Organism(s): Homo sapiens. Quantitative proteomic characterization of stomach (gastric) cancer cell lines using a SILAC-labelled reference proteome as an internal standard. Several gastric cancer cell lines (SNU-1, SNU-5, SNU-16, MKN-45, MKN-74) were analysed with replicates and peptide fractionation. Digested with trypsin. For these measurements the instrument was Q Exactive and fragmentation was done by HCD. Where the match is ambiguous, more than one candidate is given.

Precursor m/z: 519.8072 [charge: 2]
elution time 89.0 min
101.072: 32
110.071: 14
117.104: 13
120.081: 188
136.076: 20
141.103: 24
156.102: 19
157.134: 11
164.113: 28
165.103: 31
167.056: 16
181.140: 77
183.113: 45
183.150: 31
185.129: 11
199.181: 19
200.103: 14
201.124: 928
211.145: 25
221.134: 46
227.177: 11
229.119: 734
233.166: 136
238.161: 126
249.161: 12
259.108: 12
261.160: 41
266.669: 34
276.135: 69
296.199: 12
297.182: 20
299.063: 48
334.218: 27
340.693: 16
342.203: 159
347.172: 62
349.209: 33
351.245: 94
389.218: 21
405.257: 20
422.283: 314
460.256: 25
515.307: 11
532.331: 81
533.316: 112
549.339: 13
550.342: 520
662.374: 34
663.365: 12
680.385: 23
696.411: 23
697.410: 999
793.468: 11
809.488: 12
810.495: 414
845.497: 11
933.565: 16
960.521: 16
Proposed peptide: DLLFQALGR[Label:13C(6)] (0.99)
PTMs: a heavy SILAC label on R9; Intensity explained: 90%; Bonds covered: 7 of 8; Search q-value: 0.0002; Neutral mass: 1037.600 Da; Order not shown by the fragments: D1-L2
Interpreted peaks:
101.072  imm(Q)
120.081  imm(F)
157.134  internal-AL-28
164.113  y1-17
181.140  y1
185.129  internal-AL
199.181  internal-LL-28
200.103  internal-QA
201.124  a2
221.134  y2-17
227.177  internal-LL
229.119  b2
233.166  internal-LF-28
238.161  y2
261.160  internal-LF
276.135  internal-FQ
334.218  y3-17
340.693  y6-17^2
342.203  b3
347.172  internal-FQA
349.209  y6^2
351.245  y3
389.218  internal-LFQ
405.257  y4-17
422.283  y4
460.256  internal-LFQA
533.316  y5-17
550.342  y5
680.385  y6-17
697.410  y6
793.468  y7-17
810.495  y7